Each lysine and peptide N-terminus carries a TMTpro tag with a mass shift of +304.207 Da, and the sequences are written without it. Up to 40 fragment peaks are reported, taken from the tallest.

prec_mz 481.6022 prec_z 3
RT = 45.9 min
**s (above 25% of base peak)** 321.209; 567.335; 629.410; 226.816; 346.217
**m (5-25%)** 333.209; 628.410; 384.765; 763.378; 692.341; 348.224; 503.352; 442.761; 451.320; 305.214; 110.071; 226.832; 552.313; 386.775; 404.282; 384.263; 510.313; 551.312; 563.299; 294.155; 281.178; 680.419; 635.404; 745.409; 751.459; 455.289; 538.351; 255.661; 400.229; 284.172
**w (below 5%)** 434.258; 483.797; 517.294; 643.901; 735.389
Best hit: ET[Formyl]EAIGHVVR (90%)
Modified residues: formylation on T2
Calculated monoisotopic mass: 1441.7850 Da
Error: -0.1 ppm
Explained intensity: 25%
Bond coverage: 6 of 9
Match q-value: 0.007
Neutral mass: 1441.785 Da
Residues whose order the peaks leave open: H7-R10
Peak identities:
110.071,imm(H)
255.661,y4++
284.172,y5++
294.155,int GHV
305.214,tag ion
434.258,b1
510.313,y4
563.299,b2
567.335,y5
680.419,y6
692.341,b3
751.459,y7
763.378,b4

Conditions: Peptides were produced with trypsin as the protease. Tandem mass spectra were obtained on Orbitrap Fusion Lumos.